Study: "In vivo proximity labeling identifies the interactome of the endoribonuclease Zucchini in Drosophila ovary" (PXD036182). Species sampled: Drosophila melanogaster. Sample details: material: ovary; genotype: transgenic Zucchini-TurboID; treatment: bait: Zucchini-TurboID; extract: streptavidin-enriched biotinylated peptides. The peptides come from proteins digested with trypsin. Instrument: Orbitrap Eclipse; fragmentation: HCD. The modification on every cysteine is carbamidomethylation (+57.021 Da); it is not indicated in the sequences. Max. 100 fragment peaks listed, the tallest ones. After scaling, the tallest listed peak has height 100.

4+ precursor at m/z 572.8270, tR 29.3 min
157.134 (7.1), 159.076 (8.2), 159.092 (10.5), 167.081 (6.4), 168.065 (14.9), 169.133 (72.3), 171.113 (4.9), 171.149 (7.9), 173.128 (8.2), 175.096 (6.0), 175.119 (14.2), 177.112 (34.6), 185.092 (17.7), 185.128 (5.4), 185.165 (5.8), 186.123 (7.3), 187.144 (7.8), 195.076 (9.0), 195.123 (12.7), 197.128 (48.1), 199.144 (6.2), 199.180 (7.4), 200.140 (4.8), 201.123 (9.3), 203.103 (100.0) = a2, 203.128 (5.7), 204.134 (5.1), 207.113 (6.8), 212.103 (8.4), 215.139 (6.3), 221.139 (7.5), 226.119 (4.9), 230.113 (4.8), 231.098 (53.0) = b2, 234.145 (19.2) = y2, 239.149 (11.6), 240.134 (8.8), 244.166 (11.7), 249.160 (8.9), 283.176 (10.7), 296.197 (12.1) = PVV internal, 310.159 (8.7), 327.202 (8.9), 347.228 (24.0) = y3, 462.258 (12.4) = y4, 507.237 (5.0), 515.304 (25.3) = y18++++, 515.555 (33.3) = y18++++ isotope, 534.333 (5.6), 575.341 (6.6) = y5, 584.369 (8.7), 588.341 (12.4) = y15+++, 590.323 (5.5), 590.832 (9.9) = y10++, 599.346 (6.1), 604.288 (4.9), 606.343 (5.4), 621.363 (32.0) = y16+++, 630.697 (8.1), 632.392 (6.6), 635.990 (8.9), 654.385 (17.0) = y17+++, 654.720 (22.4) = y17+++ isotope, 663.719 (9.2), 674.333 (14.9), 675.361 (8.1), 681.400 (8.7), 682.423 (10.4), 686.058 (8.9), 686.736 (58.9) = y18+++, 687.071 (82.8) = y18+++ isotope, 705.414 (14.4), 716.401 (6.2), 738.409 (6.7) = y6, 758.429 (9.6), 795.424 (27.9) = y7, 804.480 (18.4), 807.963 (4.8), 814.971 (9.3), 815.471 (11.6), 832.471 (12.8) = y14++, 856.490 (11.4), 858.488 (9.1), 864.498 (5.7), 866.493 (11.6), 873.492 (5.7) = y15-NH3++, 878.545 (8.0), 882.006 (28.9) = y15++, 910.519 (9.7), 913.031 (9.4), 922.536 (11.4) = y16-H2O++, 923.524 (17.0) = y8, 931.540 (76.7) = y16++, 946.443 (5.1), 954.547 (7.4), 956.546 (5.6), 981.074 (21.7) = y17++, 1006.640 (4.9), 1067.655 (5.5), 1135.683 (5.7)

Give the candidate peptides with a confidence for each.
- TEPVVVIRVDKEKGYIDLSK 99%